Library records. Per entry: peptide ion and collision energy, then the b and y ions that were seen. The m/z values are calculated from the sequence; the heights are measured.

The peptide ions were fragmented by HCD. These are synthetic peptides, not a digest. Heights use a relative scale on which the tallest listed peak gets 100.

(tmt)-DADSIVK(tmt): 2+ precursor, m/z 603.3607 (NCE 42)
345.197	43	b_1
376.276	100	y_1
416.234	16	b_2
475.344	29	y_2
531.261	67	b_3
588.428	7	y_3
618.293	55	b_4
675.460	21	y_4
731.377	25	b_5
790.487	8	y_5
830.446	13	b_6
861.524	12	y_6

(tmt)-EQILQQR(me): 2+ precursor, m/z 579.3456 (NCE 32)
189.135	100	y_1
317.193	11	y_2
359.213	64	b_1
445.252	12	y_3
487.271	45	b_2
558.336	32	y_4
600.355	95	b_3
671.420	19	y_5
713.440	80	b_4
799.478	43	y_6
841.498	54	b_5
969.557	39	b_6

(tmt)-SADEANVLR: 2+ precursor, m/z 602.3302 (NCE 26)
175.119	54	y_1
288.203	3	y_2
317.202	11	b_1
388.239	8	b_2
503.266	100	b_3
572.352	39	y_5
632.309	35	b_4
701.394	83	y_6
703.346	5	b_5
816.421	12	y_7
817.389	33	b_6
887.458	12	y_8
916.457	34	b_7
1029.541	43	b_8

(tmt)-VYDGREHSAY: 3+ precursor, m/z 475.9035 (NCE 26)
182.081	61	y_1
253.118	22	y_2
329.239	7	b_1
410.191	46	y_7^2
475.251	13	b_6^2
543.780	96	b_7^2
587.296	72	b_8^2
607.329	94	b_3
622.815	100	b_9^2

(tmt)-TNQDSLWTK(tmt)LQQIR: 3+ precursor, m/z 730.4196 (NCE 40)
175.119	78	y_1
288.203	12	y_2
331.218	32	b_1
416.262	14	y_3
445.261	26	b_2
507.835	7	y_6^2
544.320	25	y_4
558.359	15	y_7^2
573.319	20	b_3
651.398	19	y_8^2
657.404	28	y_5
688.346	100	b_4
707.940	9	y_9^2
751.456	55	y_10^2
766.927	31	b_9^2
775.378	68	b_5
808.970	7	y_11^2
823.469	15	b_10^2
872.999	6	y_12^2
887.499	21	b_11^2
888.462	55	b_6
930.020	16	y_13^2
951.528	11	b_12^2
1008.070	22	b_13^2
1014.662	20	y_6
1074.542	16	b_7
1115.710	32	y_7
1175.589	11	b_8
1301.789	38	y_8
1414.873	4	y_9
1501.905	8	y_10
1616.932	7	y_11
1744.991	2	y_12

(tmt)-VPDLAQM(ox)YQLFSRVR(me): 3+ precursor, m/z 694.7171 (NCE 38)
189.135	47	y_1
222.656	6	y_3^2
266.172	3	y_4^2
288.203	6	y_2
329.239	100	b_1
339.706	3	y_5^2
396.248	5	y_6^2
444.304	3	y_3
460.277	6	y_7^2
531.336	5	y_4
541.318	58	b_3
541.809	14	y_8^2
654.402	43	b_4
678.405	9	y_5
725.440	39	b_5
771.417	13	y_12^2
791.489	8	y_6
853.498	24	b_6
877.456	16	y_14^2
897.974	3	b_13^2
919.547	6	y_7
947.508	2	b_14^2
1000.534	3	b_7
1082.611	4	y_8

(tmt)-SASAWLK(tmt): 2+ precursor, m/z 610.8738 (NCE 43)
317.202	69	b_1
376.276	100	y_1
388.239	44	b_2
475.271	76	b_3
489.360	50	y_2
546.308	92	b_4
675.439	22	y_3
732.388	39	b_5
746.476	10	y_4
833.508	9	y_5
845.472	12	b_6
904.545	6	y_6

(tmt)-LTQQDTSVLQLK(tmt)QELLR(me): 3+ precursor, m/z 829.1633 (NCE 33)
189.135	52	y_1
343.254	39	b_1
415.303	18	y_3
444.302	20	b_2
515.335	6	y_6^2
544.345	6	y_4
571.877	12	y_7^2
572.361	11	b_3
635.906	12	y_8^2
672.404	15	y_5
692.448	18	y_9^2
700.419	11	b_4
741.982	10	y_10^2
785.498	9	y_11^2
815.446	47	b_5
836.022	100	y_12^2
893.535	16	y_13^2
907.543	28	b_12^2
916.494	7	b_6
957.565	18	y_14^2
971.572	12	b_13^2
1003.526	13	b_7
1021.594	18	y_15^2
1029.662	12	y_6
1036.094	31	b_14^2
1072.118	57	y_16^2
1092.636	20	b_15^2
1102.594	16	b_8
1142.746	6	y_7
1149.178	37	b_16^2
1215.678	6	b_9
1270.804	10	y_8
1383.889	5	y_9

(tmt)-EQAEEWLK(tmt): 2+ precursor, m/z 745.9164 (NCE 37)
359.213	75	b_1
376.276	100	y_1
487.271	63	b_2
489.360	52	y_2
558.308	35	b_3
675.439	51	y_3
687.351	60	b_4
804.482	27	y_4
816.394	98	b_5
933.524	17	y_5
1002.473	46	b_6
1004.561	20	y_6
1115.557	30	b_7
1132.620	14	y_7

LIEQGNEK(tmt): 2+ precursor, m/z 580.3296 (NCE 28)
227.175	48	b_2
356.218	15	b_3
376.276	67	y_1
402.724	15	y_5^2
467.246	11	y_6^2
505.318	30	y_2
523.788	8	y_7^2
619.361	29	y_3
676.383	100	y_4
804.441	32	y_5
933.484	52	y_6